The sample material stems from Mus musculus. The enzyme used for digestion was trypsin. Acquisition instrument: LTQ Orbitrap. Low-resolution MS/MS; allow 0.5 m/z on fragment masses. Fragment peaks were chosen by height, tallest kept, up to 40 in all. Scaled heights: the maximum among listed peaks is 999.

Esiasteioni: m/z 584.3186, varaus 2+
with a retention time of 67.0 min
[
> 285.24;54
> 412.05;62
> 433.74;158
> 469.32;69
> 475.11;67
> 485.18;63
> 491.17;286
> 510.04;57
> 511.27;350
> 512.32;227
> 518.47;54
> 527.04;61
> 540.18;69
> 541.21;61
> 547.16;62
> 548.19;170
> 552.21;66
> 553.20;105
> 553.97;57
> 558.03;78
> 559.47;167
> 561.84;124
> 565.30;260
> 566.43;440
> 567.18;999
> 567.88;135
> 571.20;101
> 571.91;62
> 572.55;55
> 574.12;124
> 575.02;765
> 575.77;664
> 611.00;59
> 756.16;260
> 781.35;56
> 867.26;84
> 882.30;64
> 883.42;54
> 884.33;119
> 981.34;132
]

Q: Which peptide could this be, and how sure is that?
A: {"WPQGFGQLTK(+6)": 0.95}

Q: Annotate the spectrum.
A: 552.21 -> y5; 756.16 -> y7; 884.33 -> y8; 981.34 -> y9; 491.17 -> y9²⁺; 412.05 -> b3; 469.32 -> b4; 867.26 -> y8-NH3; 433.74 -> y8-H2O²⁺; 575.02 -> precursor-H2O²⁺

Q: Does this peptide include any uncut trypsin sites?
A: None.

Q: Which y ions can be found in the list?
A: y5, y7, y8 and y9.

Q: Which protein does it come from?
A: Lysosomal acid phosphatase (Acp2, P24638), residues 61 to 70.